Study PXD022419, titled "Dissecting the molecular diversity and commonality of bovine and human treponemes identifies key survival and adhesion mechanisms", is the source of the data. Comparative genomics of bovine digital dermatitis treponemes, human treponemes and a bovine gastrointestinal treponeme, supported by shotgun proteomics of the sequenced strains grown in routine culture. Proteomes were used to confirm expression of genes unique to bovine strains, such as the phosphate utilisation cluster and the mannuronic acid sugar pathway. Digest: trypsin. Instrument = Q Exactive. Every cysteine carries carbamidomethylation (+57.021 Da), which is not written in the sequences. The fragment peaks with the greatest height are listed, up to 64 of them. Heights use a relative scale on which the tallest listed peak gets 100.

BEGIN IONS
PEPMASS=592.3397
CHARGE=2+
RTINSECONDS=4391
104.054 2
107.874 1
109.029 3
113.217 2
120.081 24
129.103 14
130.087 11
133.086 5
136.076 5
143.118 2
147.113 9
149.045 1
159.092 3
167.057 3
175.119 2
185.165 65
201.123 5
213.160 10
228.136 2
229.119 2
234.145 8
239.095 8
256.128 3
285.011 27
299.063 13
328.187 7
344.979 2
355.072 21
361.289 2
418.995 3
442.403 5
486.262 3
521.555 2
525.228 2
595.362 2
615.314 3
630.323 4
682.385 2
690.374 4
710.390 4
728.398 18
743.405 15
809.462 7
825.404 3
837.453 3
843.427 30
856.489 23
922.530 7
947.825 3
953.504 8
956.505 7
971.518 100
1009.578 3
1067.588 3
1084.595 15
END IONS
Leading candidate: unidentified
Precursor neutral mass: 1182.665 Da